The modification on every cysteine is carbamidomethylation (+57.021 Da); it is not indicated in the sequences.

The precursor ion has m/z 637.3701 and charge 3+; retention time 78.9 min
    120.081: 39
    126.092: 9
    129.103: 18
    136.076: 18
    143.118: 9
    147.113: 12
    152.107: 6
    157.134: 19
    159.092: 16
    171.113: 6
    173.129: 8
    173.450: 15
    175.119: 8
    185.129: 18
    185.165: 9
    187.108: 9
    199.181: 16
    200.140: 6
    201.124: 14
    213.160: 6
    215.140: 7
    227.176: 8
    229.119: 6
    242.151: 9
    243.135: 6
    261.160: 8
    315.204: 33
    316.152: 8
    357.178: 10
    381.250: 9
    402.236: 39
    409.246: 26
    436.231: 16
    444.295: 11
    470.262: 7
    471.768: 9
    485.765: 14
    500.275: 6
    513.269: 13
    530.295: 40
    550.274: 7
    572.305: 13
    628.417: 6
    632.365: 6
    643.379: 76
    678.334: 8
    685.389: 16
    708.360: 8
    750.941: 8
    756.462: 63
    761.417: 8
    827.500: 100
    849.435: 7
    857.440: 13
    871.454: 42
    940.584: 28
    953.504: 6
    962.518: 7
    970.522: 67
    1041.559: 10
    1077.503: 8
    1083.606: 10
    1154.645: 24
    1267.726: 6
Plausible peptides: no peptide assigned

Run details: Sample details: organism: mouse cecal microbiota; treatment: 100% U-13C glucose labelling; medium: deoxygenated M9 medium with 0.3 g/L sodium thioglycolate; setting: anaerobic incubation. Digestion protease: trypsin. Precursors were fragmented using HCD; instrument: Orbitrap Fusion Lumos.